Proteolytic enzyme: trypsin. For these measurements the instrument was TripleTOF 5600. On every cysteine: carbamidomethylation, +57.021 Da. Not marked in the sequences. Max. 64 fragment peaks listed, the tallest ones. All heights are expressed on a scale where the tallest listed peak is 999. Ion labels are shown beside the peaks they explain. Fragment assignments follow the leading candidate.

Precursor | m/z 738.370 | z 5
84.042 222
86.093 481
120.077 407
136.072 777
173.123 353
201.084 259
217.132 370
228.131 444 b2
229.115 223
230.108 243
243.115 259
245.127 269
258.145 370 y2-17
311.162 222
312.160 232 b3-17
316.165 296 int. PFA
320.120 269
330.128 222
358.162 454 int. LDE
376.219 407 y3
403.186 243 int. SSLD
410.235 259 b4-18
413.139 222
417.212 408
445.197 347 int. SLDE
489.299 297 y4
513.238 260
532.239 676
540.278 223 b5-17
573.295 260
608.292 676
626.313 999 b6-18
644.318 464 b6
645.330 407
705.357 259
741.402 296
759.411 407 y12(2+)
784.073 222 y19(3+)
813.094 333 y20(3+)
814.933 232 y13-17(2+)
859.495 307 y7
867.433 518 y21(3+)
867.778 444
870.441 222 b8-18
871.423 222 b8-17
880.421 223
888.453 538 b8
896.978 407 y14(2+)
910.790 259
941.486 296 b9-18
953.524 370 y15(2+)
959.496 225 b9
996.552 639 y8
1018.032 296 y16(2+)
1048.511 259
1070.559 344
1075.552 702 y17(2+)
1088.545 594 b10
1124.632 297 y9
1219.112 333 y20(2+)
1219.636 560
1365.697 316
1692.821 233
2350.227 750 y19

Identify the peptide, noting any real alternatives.
INTVESPFAEYSSLDELFQETYKHEQLITQK
Probability correct: 0.99

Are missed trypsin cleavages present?
Total missed: 1 (after K23).

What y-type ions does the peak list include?
y3, y4, y7, y8, y9, y12, y14, y15, y16, y17, y19, y20 and y21.

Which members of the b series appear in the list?
b2, b6, b8, b9 and b10.

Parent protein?
Bacterial non-heme ferritin (ftnA, P0A9A0), residues 70 to 100.